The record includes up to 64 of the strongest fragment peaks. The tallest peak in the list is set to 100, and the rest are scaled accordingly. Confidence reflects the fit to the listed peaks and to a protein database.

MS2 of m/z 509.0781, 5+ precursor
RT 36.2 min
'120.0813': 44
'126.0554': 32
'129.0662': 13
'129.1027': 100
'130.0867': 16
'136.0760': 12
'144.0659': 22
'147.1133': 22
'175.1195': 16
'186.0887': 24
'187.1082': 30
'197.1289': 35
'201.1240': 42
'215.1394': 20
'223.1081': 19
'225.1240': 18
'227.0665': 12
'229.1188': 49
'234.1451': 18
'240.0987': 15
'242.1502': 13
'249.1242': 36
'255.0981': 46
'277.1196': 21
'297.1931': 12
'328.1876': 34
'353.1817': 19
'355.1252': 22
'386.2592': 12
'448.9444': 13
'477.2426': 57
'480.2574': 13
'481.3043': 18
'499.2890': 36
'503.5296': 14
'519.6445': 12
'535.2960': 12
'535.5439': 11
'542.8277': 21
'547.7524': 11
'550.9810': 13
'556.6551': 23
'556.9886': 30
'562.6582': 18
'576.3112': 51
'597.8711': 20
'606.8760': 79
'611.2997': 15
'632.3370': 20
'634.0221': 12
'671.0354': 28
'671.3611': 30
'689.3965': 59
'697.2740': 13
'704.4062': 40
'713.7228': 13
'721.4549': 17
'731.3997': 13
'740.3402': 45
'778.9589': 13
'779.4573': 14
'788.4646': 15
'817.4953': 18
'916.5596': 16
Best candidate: (ac)-TELQQDVEDTKPAKVLGKRESK (0.99)
Modified residues: acetylation on the N-terminus
Elemental formula: C108H185N31O39
Theoretical neutral mass: 2540.3446 Da
Error: +3.7 ppm
Cleavages seen: 12 of 21
Annotation:
mz,ion
147.1133,y1
234.1451,y2
704.4062,y6
817.4953,y7
916.5596,y8
606.8760,y11²⁺
721.4549,y13²⁺
481.3043,y13³⁺
778.9589,y14²⁺
519.6445,y14³⁺
562.6582,y15³⁺
634.0221,y17³⁺
144.0659,b1
632.3370,b17³⁺
129.1027,y1-H2O
130.0867,y1-NH3
597.8711,y11-H2O²⁺
255.0981,b2-H2O
297.1931,internal KPA
779.4573,y14²⁺ iso1

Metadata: The analysed material came from Homo sapiens. The proteins had been digested by trypsin. Fragmented using HCD.